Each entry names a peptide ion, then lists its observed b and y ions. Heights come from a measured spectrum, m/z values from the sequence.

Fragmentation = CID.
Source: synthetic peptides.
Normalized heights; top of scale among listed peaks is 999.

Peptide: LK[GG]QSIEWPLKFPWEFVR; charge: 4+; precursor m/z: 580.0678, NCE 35
- mz=342.7056; y=20; ann=b5^2
- mz=356.2292; y=30; ann=b2
- mz=407.2269; y=50; ann=b6^2
- mz=407.8975; y=30; ann=y9^3
- mz=417.2189; y=40; ann=y6^2
- mz=421.2558; y=50; ann=y3
- mz=440.2484; y=809; ann=y10^3
- mz=484.2878; y=20; ann=b3
- mz=490.7531; y=10; ann=y7^2
- mz=500.2665; y=270; ann=b7^2
- mz=502.2748; y=500; ann=y11^3
- mz=527.9644; y=20; ann=b12^3
- mz=545.2891; y=60; ann=y12^3
- mz=548.7929; y=60; ann=b8^2
- mz=550.2984; y=70; ann=y4
- mz=554.8005; y=50; ann=y8^2
- mz=571.3198; y=80; ann=b4
- mz=589.9909; y=10; ann=b13^3
- mz=611.3426; y=40; ann=y9^2
- mz=611.9944; y=50; ann=y14^3
- mz=633.0051; y=40; ann=b14^3
- mz=654.6806; y=20; ann=y15^3
- mz=659.8690; y=999; ann=y10^2
- mz=669.3824; y=10; ann=b10^2
- mz=684.4039; y=100; ann=b5
- mz=715.0507; y=20; ann=b16^3
- mz=735.3932; y=10; ann=y16^3
- mz=736.3777; y=10; ann=y5
- mz=742.9166; y=60; ann=b11^2
- mz=752.9086; y=410; ann=y11^2
- mz=791.4431; y=30; ann=b12^2
- mz=813.4465; y=210; ann=b6
- mz=817.4299; y=140; ann=y12^2
- mz=833.4304; y=10; ann=y6
- mz=884.4827; y=20; ann=b13^2
- mz=999.5258; y=90; ann=b7

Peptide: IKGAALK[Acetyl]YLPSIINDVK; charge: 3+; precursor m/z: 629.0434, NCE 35
- mz=246.1812; y=60; ann=y2
- mz=362.7394; y=20; ann=b7^2
- mz=441.2820; y=50; ann=b5
- mz=443.2556; y=430; ann=y8^2
- mz=444.2711; y=140; ann=b8^2
- mz=475.2511; y=20; ann=y4
- mz=499.7977; y=70; ann=y9^2
- mz=500.8131; y=589; ann=b9^2
- mz=549.3395; y=20; ann=b10^2
- mz=554.3661; y=50; ann=b6
- mz=581.3293; y=10; ann=y10^2
- mz=588.3351; y=90; ann=y5
- mz=592.8555; y=50; ann=b11^2
- mz=649.3976; y=30; ann=b12^2
- mz=666.3821; y=30; ann=y11^2
- mz=701.4192; y=40; ann=y6
- mz=705.9396; y=20; ann=b13^2
- mz=722.9241; y=10; ann=y12^2
- mz=724.4716; y=30; ann=b7
- mz=758.4427; y=10; ann=y13^2
- mz=788.4512; y=60; ann=y7
- mz=820.4745; y=150; ann=b15^2
- mz=822.4720; y=20; ann=y15^2
- mz=870.0087; y=20; ann=b16^2
- mz=885.5040; y=999; ann=y8
- mz=886.5195; y=220; ann=y16^2
- mz=887.5349; y=240; ann=b8
- mz=998.5881; y=40; ann=y9
- mz=1000.6190; y=240; ann=b9
- mz=1161.6514; y=20; ann=y10

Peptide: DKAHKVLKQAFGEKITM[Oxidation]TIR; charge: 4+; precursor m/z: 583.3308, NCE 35
- mz=175.1190; y=33; ann=y1
- mz=226.6162; y=87; ann=b4^2
- mz=227.1344; y=33; ann=b6^3
- mz=244.1292; y=33; ann=b2
- mz=288.2030; y=22; ann=y2
- mz=315.1663; y=33; ann=b3
- mz=319.1705; y=33; ann=y5^2
- mz=340.1979; y=11; ann=b6^2
- mz=350.2136; y=11; ann=b9^3
- mz=355.5305; y=11; ann=y9^3
- mz=373.8926; y=22; ann=b10^3
- mz=375.7126; y=43; ann=y6^2
- mz=389.2507; y=33; ann=y3
- mz=396.7400; y=43; ann=b7^2
- mz=404.5533; y=22; ann=y10^3
- mz=428.2323; y=22; ann=y11^3
- mz=439.7600; y=33; ann=y7^2
- mz=452.2252; y=119; ann=b4
- mz=460.7874; y=98; ann=b8^2
- mz=470.9185; y=54; ann=y12^3
- mz=504.2813; y=65; ann=y8^2
- mz=513.6168; y=119; ann=y13^3
- mz=524.8167; y=152; ann=b9^2
- mz=527.6351; y=87; ann=b14^3
- mz=532.7921; y=228; ann=y9^2
- mz=536.2861; y=76; ann=y4
- mz=551.3115; y=141; ann=y14^3
- mz=560.3353; y=206; ann=b10^2
- mz=565.3298; y=282; ann=b15^3
- mz=599.0123; y=43; ann=b16^3
- mz=606.3263; y=271; ann=y10^2
- mz=627.0327; y=141; ann=y16^3
- mz=633.8695; y=109; ann=b11^2
- mz=637.3338; y=271; ann=y5
- mz=641.8448; y=348; ann=y11^2
- mz=648.0242; y=33; ann=b17^3
- mz=662.3802; y=65; ann=b12^2
- mz=672.7189; y=532; ann=y17^3
- mz=679.3886; y=76; ann=b6
- mz=681.7067; y=54; ann=b18^3
- mz=696.3980; y=999; ann=y18^3
- mz=705.8741; y=250; ann=y12^2
- mz=719.4014; y=43; ann=b19^3
- mz=726.9016; y=109; ann=b13^2
- mz=739.0963; y=33; ann=y19^3
- mz=750.4178; y=130; ann=y6
- mz=769.9216; y=54; ann=y13^2
- mz=790.9490; y=109; ann=b14^2
- mz=792.4727; y=119; ann=b7
- mz=826.4636; y=76; ann=y14^2
- mz=847.4910; y=22; ann=b15^2
- mz=875.9979; y=98; ann=y15^2
- mz=878.5128; y=22; ann=y7
- mz=920.5676; y=54; ann=b8
- mz=940.0453; y=76; ann=y16^2

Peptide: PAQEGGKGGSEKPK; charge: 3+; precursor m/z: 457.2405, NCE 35
- mz=169.0972; y=200; ann=b2
- mz=186.6339; y=20; ann=y3^2
- mz=244.1656; y=140; ann=y2
- mz=297.1557; y=190; ann=b3
- mz=323.1819; y=20; ann=y6^2
- mz=334.6718; y=20; ann=b7^2
- mz=351.6927; y=210; ann=y7^2
- mz=363.1825; y=50; ann=b8^2
- mz=372.2605; y=80; ann=y3
- mz=391.6932; y=20; ann=b9^2
- mz=415.7402; y=10; ann=y8^2
- mz=426.1983; y=260; ann=b4
- mz=435.2092; y=90; ann=b10^2
- mz=444.2509; y=20; ann=y9^2
- mz=472.7616; y=440; ann=y10^2
- mz=483.2198; y=20; ann=b5
- mz=499.7305; y=140; ann=b11^2
- mz=501.3031; y=30; ann=y4
- mz=537.2829; y=589; ann=y11^2
- mz=540.2413; y=100; ann=b6
- mz=563.7780; y=220; ann=b12^2
- mz=588.3351; y=50; ann=y5
- mz=601.3122; y=999; ann=y12^2
- mz=636.8307; y=839; ann=y13^2
- mz=645.3566; y=70; ann=y6
- mz=668.3362; y=90; ann=b7
- mz=702.3781; y=230; ann=y7
- mz=725.3577; y=10; ann=b8
- mz=830.4730; y=30; ann=y8
- mz=944.5160; y=30; ann=y10
- mz=998.4537; y=10; ann=b11

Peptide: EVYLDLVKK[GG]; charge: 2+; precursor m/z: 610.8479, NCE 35
- mz=229.1183; y=80; ann=b2
- mz=261.1557; y=30; ann=y1
- mz=358.7187; y=20; ann=y5^2
- mz=389.2507; y=509; ann=y2
- mz=392.1816; y=250; ann=b3
- mz=415.2607; y=40; ann=y6^2
- mz=480.7737; y=50; ann=b8^2
- mz=488.3191; y=440; ann=y3
- mz=496.7924; y=619; ann=y7^2
- mz=505.2657; y=120; ann=b4
- mz=546.3266; y=130; ann=y8^2
- mz=620.2926; y=50; ann=b5
- mz=716.4301; y=999; ann=y5
- mz=733.3767; y=110; ann=b6
- mz=829.5142; y=400; ann=y6
- mz=832.4451; y=150; ann=b7
- mz=960.5400; y=20; ann=b8
- mz=992.5775; y=370; ann=y7
- mz=1091.6459; y=30; ann=y8

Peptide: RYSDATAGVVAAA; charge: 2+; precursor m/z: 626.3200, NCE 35
- mz=232.1292; y=20; ann=y3
- mz=331.1976; y=60; ann=y4
- mz=461.2249; y=50; ann=b9^2
- mz=487.2875; y=20; ann=y6
- mz=510.7591; y=250; ann=b10^2
- mz=522.2307; y=10; ann=b4
- mz=546.2776; y=779; ann=b11^2
- mz=558.3246; y=30; ann=y7
- mz=581.7962; y=999; ann=b12^2
- mz=593.2678; y=30; ann=b5
- mz=659.3723; y=20; ann=y8
- mz=694.3155; y=20; ann=b6
- mz=765.3526; y=30; ann=b7
- mz=822.3741; y=10; ann=b8
- mz=921.4424; y=160; ann=b9
- mz=1020.5109; y=110; ann=b10
- mz=1091.5480; y=50; ann=b11